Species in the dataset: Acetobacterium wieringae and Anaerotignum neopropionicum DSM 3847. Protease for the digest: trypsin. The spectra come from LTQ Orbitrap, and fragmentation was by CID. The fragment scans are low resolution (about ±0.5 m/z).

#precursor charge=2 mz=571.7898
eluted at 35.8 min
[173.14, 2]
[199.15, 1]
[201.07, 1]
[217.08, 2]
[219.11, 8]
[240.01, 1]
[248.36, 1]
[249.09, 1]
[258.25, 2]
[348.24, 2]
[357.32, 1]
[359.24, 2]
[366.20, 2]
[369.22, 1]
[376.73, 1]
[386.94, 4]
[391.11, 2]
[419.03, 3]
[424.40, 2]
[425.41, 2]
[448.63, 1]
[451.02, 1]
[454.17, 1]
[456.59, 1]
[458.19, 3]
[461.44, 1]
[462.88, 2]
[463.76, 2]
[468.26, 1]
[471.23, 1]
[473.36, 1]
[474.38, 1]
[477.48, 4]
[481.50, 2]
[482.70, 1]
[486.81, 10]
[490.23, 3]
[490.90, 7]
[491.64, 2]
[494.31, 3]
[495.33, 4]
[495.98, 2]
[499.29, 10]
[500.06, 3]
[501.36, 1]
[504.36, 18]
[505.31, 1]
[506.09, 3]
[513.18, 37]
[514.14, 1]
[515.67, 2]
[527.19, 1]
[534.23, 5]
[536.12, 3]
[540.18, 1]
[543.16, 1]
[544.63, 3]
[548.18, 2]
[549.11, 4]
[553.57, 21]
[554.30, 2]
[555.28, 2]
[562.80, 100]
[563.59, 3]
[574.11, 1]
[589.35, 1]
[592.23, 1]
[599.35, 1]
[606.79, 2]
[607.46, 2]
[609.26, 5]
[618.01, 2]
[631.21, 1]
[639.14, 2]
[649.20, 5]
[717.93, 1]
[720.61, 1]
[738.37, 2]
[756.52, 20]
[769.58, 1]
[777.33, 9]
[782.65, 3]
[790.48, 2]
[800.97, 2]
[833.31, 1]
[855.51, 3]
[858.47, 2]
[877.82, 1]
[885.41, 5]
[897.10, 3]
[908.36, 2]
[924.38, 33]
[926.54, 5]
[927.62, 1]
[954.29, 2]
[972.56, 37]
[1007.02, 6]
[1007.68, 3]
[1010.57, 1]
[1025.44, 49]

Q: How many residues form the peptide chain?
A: Peptide length = 10 residues.

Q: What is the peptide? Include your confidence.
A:
* AVSEFDKFTV (99%)

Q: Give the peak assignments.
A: {"219.11": "y(2)", "494.31": "y(4)", "609.26": "y(5)", "756.52": "y(6)", "885.41": "y(7)", "972.56": "y(8)", "486.81": "y(8)++", "258.25": "b(3)", "534.23": "b(5)", "649.20": "b(6)", "777.33": "b(7)", "924.38": "b(8)", "1025.44": "b(9)", "513.18": "b(9)++", "504.36": "b(9)-H2O++", "359.24": "a(4)", "562.80": "precursor-H2O++"}

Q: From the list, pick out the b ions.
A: b3, b5, b6, b7, b8 and b9.